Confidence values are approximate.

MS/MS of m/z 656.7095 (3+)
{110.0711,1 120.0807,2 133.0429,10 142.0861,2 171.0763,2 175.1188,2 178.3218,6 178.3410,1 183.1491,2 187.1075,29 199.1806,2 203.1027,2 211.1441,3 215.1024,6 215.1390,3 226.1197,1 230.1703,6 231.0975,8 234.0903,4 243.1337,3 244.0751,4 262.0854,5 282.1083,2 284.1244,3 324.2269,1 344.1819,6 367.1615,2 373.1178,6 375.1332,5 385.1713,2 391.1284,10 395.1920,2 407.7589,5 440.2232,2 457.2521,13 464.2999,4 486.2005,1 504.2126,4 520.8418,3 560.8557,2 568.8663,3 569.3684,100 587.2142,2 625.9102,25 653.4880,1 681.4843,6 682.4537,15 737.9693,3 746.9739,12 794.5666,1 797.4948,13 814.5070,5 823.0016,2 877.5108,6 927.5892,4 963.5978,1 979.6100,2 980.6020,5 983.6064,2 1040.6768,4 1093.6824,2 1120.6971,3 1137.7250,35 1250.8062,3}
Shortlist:
1. DVC[+57.0215]TELLPLIK[+229.1629]PQGR | confident, 99%
PTMs: carbamidomethylation on C3 and a TMT 6/10/11-plex tag on K11
Bonds covered: 11 of 14
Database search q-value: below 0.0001
Protein: Carbonyl reductase [NADPH] 1 (CBR1, P16152)
Protein's organism: Homo sapiens
Residues the ladder does not order: D1-V2, P12-G14
Peak annotations:
y8(2+): 569.3684
y8: 1137.7250
a2: 187.1075
y9(2+): 625.9102
y10(2+): 682.4537
y12(2+): 797.4948
y4: 457.2521
y11(2+): 746.9739
int(C[+57.0215]TE): 391.1284
imm(C(cam)): 133.0429
int(TE): 231.0975
int(C[+57.0215]TE-H2O): 373.1178
int(TEL): 344.1819
cleaved tag: 230.1703
int(PLIK[+229.1629]): 681.4843
b2: 215.1024
y13(2+): 877.5108
y5: 814.5070
int(C[+57.0215]T): 262.0854
b3: 375.1332
y5(2+): 407.7589
y6(2+): 464.2999
y6: 927.5892
int(C[+57.0215]TEL): 504.2126
int(C[+57.0215]T-H2O): 244.0751
int(C[+57.0215]T-CO): 234.0903
y7: 1040.6768
y7(2+): 520.8418
int(EL): 243.1337
y8-NH3: 1120.6971
y9: 1250.8062
int(LP): 211.1441
y11-H2O(2+): 737.9693
int(EL-CO): 215.1390
int(LP-CO): 183.1491
y8-NH3(2+): 560.8557
y4-NH3: 440.2232
int(TE-CO): 203.1027
y1: 175.1188
b5-H2O: 587.2142
int(LLP): 324.2269
int(PQ): 226.1197

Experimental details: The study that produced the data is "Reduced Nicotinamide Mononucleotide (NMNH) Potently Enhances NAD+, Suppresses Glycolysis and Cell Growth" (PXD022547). The sample was taken from Homo sapiens. The sample: material: cultured cells. Digestion: trypsin. Which instrument and fragmentation? Orbitrap Fusion Lumos and HCD.